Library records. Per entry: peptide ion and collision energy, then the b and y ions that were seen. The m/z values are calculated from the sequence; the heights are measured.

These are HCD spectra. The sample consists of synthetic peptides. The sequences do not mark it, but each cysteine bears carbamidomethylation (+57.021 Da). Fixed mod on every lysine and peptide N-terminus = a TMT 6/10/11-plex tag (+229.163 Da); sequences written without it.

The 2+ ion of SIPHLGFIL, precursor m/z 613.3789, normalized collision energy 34
245.186	10	y2
317.202	7	b1
332.703	95	b4++
389.245	26	b5++
417.755	100	b6++
430.286	51	b2
491.290	37	b7++
527.339	12	b3
547.832	5	b8++
562.360	1	y5
664.398	30	b4
777.482	3	b5
796.472	2	y7
834.503	2	b6
981.572	1	b7

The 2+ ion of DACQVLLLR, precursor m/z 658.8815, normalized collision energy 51
175.119	89	y1
288.203	11	y2
345.197	63	b1
401.287	6	y3
416.234	53	b2
514.371	4	y4
576.265	83	b3
613.440	3	y5
704.323	100	b4
741.498	2	y6
803.392	21	b5
916.476	3	b6
972.566	6	y8

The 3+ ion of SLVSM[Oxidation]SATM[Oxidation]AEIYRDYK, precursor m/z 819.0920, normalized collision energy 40
317.202	88	b1
376.276	63	y1
405.737	2	y4++
430.286	100	b2
487.269	9	y5++
529.355	80	b3
539.339	82	y2
543.811	32	y6++
608.332	9	y7++
616.387	43	b4
643.851	18	y8++
654.366	40	y3
763.422	11	b5
803.411	8	y11++
810.467	9	y4
850.454	8	b6
921.491	6	b7
973.530	10	y5
1022.539	6	b8
1215.657	9	y7
1286.694	10	y8
1482.738	6	b12